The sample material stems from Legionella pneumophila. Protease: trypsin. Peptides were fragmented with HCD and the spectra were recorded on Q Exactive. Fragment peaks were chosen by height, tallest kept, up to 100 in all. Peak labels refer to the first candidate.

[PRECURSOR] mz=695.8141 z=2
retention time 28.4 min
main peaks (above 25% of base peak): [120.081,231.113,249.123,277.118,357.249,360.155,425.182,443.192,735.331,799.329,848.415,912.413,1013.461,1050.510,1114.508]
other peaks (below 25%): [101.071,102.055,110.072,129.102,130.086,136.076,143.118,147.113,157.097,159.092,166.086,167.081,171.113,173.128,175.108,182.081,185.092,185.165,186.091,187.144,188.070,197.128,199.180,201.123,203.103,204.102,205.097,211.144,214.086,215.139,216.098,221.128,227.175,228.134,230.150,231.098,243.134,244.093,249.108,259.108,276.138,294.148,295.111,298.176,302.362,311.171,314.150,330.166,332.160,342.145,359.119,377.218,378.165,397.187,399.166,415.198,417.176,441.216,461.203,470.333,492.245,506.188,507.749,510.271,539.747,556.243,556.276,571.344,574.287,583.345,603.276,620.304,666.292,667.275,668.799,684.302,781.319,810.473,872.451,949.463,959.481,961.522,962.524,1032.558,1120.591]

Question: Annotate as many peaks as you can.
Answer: y1 +K at 147.11, y2 +M(+15.99) at 294.15, y3 +F at 441.22, y4 +D at 556.24, y5 +Q at 684.30, y6 +D at 799.33, y7 +L at 912.41, y8 +T at 1013.46, y9 +T at 1114.51, b2 +EF at 277.12, b3 +T at 378.17, y1-H2O at 129.10, y1-NH3 at 130.09, y2-CH4SO at 230.15, y2-H2O at 276.14, y3-CH4SO at 377.22, y4-CH4SO at 492.25, y5-CH4SO at 620.30, y5-H2O at 666.29, y5-NH3 at 667.28, y6-CH4SO at 735.33, y6-H2O at 781.32, y7-CH4SO at 848.42, y8-CH4SO at 949.46, y9-CH4SO at 1050.51, b2-H2O at 259.11, b3-H2O at 360.16, b4-H2O at 461.20, b5-H2O at 574.29, a1 at 102.06, a2 at 249.12, int TT-CO at 175.11, int TT-H2O at 185.09, int TL-CO at 187.14, int TL-H2O at 197.13, int TT at 203.10, int TL at 215.14, int DQ-CO at 216.10, int DQ at 244.09, int FM(+15.99) at 295.11, int TLD at 330.17, int DQD at 359.12, int DQDF at 506.19, immonium Q at 101.07, immonium F at 120.08

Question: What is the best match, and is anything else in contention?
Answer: {"EFTTLDQDFM(+15.99)K": 0.99}

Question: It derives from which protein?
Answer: ATP-binding cassette domain-containing protein (JBJ86_09740, A0AAN5T110), residues 109 to 119.